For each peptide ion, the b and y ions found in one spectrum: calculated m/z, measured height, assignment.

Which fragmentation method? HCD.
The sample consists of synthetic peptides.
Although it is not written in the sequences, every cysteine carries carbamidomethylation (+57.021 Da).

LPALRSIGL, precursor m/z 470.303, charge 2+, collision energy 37
132.102 -- 0.120 "y1"
189.123 -- 0.090 "y2"
211.144 -- 0.060 "b2"
282.181 -- 0.030 "b3"
319.703 -- 0.030 "b6^2"
413.761 -- 0.220 "y8^2"
545.341 -- 0.110 "y5"
638.398 -- 0.090 "b6"
658.425 -- 0.360 "y6"
729.462 -- 1.000 "y7"
808.504 -- 0.030 "b8"
826.515 -- 0.480 "y8"

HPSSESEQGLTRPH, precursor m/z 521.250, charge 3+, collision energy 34
156.077 -- 0.120 "y1"
235.119 -- 0.850 "b2"
253.130 -- 0.230 "y2"
255.643 -- 0.050 "y4^2"
312.185 -- 0.080 "y5^2"
313.132 -- 0.010 "b6^2"
322.151 -- 0.030 "b3"
340.696 -- 0.090 "y6^2"
377.654 -- 0.040 "b7^2"
404.725 -- 0.040 "y7^2"
409.183 -- 0.040 "b4"
409.231 -- 0.110 "y3"
441.683 -- 0.020 "b8^2"
470.194 -- 0.070 "b9^2"
510.278 -- 0.760 "y4"
512.762 -- 0.020 "y9^2"
538.226 -- 0.250 "b5"
620.799 -- 0.020 "y11^2"
623.362 -- 0.250 "y5"
625.258 -- 0.260 "b6"
655.310 -- 0.040 "b12^2"
664.315 -- 0.040 "y12^2"
680.384 -- 1.000 "y6"
703.837 -- 0.040 "b13^2"
712.842 -- 0.100 "y13^2"
754.300 -- 0.210 "b7"
808.442 -- 0.220 "y7"
882.359 -- 0.020 "b8"
937.485 -- 0.030 "y8"
939.380 -- 0.100 "b9"
1024.517 -- 0.040 "y9"
1153.560 -- 0.010 "y10"
1240.592 -- 0.010 "y11"
1327.624 -- 0.020 "y12"

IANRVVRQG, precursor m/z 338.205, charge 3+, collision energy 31
185.128 -- 0.010 "b2"
204.098 -- 0.010 "y2"
357.722 -- 0.030 "y6^2"
360.199 -- 0.030 "y3"
414.744 -- 0.140 "y7^2"
450.262 -- 1.000 "y8^2"
459.267 -- 0.050 "y4"
558.336 -- 0.060 "y5"

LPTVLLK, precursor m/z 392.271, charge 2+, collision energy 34
147.113 -- 0.280 "y1"
211.144 -- 0.070 "b2"
260.197 -- 0.290 "y2"
312.192 -- 0.030 "b3"
335.729 -- 1.000 "y6^2"
373.281 -- 0.310 "y3"
411.260 -- 0.520 "b4"
472.349 -- 0.240 "y4"
524.344 -- 0.110 "b5"
573.397 -- 0.670 "y5"
670.450 -- 0.680 "y6"

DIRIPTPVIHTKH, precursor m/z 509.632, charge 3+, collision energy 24
156.077 -- 1.000 "y1"
229.118 -- 0.090 "b2"
261.643 -- 0.140 "y4^2"
284.172 -- 0.030 "y2"
298.182 -- 0.130 "b5^2"
318.185 -- 0.220 "y5^2"
348.706 -- 0.120 "b6^2"
385.219 -- 0.160 "y3"
397.232 -- 0.170 "b7^2"
416.245 -- 0.700 "y7^2"
446.766 -- 0.120 "b8^2"
498.303 -- 0.210 "b4"
522.278 -- 0.430 "y4"
571.838 -- 0.200 "y10^2"
622.362 -- 0.190 "b11^2"
635.362 -- 0.390 "y5"
649.888 -- 0.030 "y11^2"
686.409 -- 0.960 "b12^2"
696.404 -- 0.570 "b6"
734.431 -- 0.070 "y6"
831.484 -- 0.250 "y7"
892.525 -- 0.240 "b8"
1005.609 -- 0.110 "b9"

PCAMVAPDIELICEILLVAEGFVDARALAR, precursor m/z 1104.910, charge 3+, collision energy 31
175.119 -- 0.113 "y1"
246.156 -- 0.019 "y2"
258.091 -- 0.660 "b2"
329.128 -- 1.000 "b3"
430.277 -- 0.038 "y4"
460.168 -- 0.698 "b4"
538.304 -- 0.038 "y10^2"
559.237 -- 0.302 "b5"
630.274 -- 0.208 "b6"
638.344 -- 0.019 "y12^2"
657.415 -- 0.396 "y6"
857.504 -- 0.038 "y16^2"
1002.041 -- 0.038 "y18^2"
1058.583 -- 0.057 "y19^2"
1075.601 -- 0.076 "y10"
1115.125 -- 0.038 "y20^2"
1179.646 -- 0.057 "y21^2"
1236.188 -- 0.151 "y22^2"
1275.680 -- 0.038 "y12"
1293.702 -- 0.038 "y23^2"
1342.228 -- 0.604 "y24^2"
1377.747 -- 0.358 "y25^2"
1427.281 -- 0.132 "y26^2"
1492.801 -- 0.038 "y27^2"
1528.320 -- 0.076 "y28^2"

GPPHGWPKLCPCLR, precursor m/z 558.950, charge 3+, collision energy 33
155.081 -- 0.620 "b2"
175.119 -- 0.190 "y1"
252.134 -- 0.040 "b3"
273.147 -- 0.040 "y4^2"
288.203 -- 0.050 "y2"
365.177 -- 0.040 "b7^2"
389.193 -- 0.090 "b4"
429.224 -- 0.030 "b8^2"
446.215 -- 0.050 "b5"
448.234 -- 0.050 "y3"
473.752 -- 0.050 "y7^2"
485.767 -- 0.050 "b9^2"
522.278 -- 0.440 "y8^2"
545.286 -- 0.660 "y4"
565.782 -- 0.030 "b10^2"
615.318 -- 0.100 "y9^2"
632.294 -- 0.220 "b6"
643.828 -- 0.270 "y10^2"
705.317 -- 0.470 "y5"
712.358 -- 0.530 "y11^2"
729.347 -- 0.050 "b7"
760.884 -- 1.000 "y12^2"
818.401 -- 0.380 "y6"
857.442 -- 0.050 "b8"
946.496 -- 0.100 "y7"
1043.549 -- 0.630 "y8"
1229.628 -- 0.070 "y9"
1286.650 -- 0.220 "y10"

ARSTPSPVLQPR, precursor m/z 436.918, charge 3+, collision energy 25
175.119 -- 0.020 "y1"
257.143 -- 0.110 "b5^2"
257.161 -- 0.050 "y4^2"
272.172 -- 0.180 "y2"
300.659 -- 0.130 "b6^2"
349.185 -- 0.250 "b7^2"
355.221 -- 0.720 "y6^2"
398.719 -- 0.030 "b8^2"
400.230 -- 0.250 "y3"
416.225 -- 0.310 "b4"
455.261 -- 0.020 "b9^2"
513.314 -- 1.000 "y4"
600.310 -- 0.820 "b6"
612.383 -- 0.320 "y5"
709.436 -- 0.550 "y6"
796.431 -- 0.130 "b8"
909.515 -- 0.010 "b9"

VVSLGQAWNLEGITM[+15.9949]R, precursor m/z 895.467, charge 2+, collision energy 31
175.119 -- 0.205 "y1"
199.144 -- 0.523 "b2"
286.176 -- 0.455 "b3"
322.154 -- 0.068 "y2"
423.202 -- 0.500 "y3"
456.282 -- 0.045 "b5"
536.286 -- 0.091 "y4"
568.282 -- 0.068 "y9^2"
584.340 -- 0.136 "b6"
593.308 -- 0.636 "y5"
655.377 -- 0.182 "b7"
722.350 -- 0.545 "y6"
835.434 -- 0.341 "y7"
841.457 -- 0.091 "b8"
949.477 -- 0.818 "y8"
1068.584 -- 0.091 "b10"
1135.556 -- 1.000 "y9"
1206.594 -- 0.795 "y10"
1334.652 -- 0.227 "y11"
1391.674 -- 0.636 "y12"
1591.790 -- 0.182 "y14"

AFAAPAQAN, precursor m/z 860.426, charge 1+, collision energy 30
133.061 -- 0.090 "y1"
219.113 -- 0.090 "b2"
290.150 -- 0.280 "b3"
332.156 -- 0.130 "y3"
361.187 -- 0.110 "b4"
500.246 -- 1.000 "y5"
529.277 -- 0.070 "b6"
571.283 -- 0.130 "y6"
657.336 -- 0.100 "b7"
728.373 -- 0.080 "b8"

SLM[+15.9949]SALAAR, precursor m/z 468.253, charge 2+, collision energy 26
175.119 -- 0.040 "y1"
201.123 -- 0.270 "b2"
246.156 -- 0.060 "y2"
317.193 -- 0.170 "y3"
348.159 -- 0.100 "b3"
368.195 -- 0.640 "y7^2"
424.737 -- 0.120 "y8^2"
430.277 -- 0.290 "y4"
435.191 -- 0.030 "b4"
501.314 -- 0.220 "y5"
506.228 -- 0.040 "b5"
588.346 -- 0.850 "y6"
619.312 -- 0.020 "b6"
735.382 -- 1.000 "y7"

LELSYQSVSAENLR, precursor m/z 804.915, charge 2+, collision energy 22
175.119 -- 0.085 "y1"
243.134 -- 0.463 "b2"
288.203 -- 0.049 "y2"
356.218 -- 0.219 "b3"
402.246 -- 0.134 "y3"
443.250 -- 0.195 "b4"
531.289 -- 0.195 "y4"
583.794 -- 0.073 "y10^2"
602.326 -- 0.268 "y5"
606.313 -- 0.146 "b5"
627.310 -- 0.024 "y11^2"
683.852 -- 0.646 "y12^2"
689.358 -- 1.000 "y6"
734.372 -- 0.268 "b6"
748.373 -- 0.061 "y13^2"
788.426 -- 0.329 "y7"
821.404 -- 0.110 "b7"
875.458 -- 0.878 "y8"
920.472 -- 0.207 "b8"
1003.517 -- 0.695 "y9"
1007.504 -- 0.061 "b9"
1166.580 -- 0.293 "y10"
1207.584 -- 0.049 "b11"
1253.612 -- 0.390 "y11"
1366.696 -- 0.110 "y12"
1434.711 -- 0.012 "b13"

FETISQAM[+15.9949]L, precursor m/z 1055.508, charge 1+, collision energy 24
279.137 -- 0.130 "y2"
350.174 -- 0.190 "y3"
378.166 -- 0.060 "b3"
478.233 -- 0.290 "y4"
491.250 -- 0.060 "b4"
565.265 -- 1.000 "y5"
678.349 -- 0.180 "y6"
706.341 -- 0.310 "b6"
777.378 -- 0.650 "b7"
779.397 -- 0.270 "y7"
924.413 -- 0.400 "b8"

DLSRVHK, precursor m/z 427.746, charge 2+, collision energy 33
147.113 -- 0.730 "y1"
229.118 -- 0.170 "b2"
284.172 -- 0.180 "y2"
313.690 -- 0.040 "y5^2"
354.693 -- 0.100 "b6^2"
370.232 -- 0.250 "y6^2"
383.240 -- 0.030 "y3"
472.251 -- 0.710 "b4"
539.341 -- 0.050 "y4"
571.320 -- 0.420 "b5"
626.373 -- 1.000 "y5"
708.379 -- 0.740 "b6"
739.457 -- 0.050 "y6"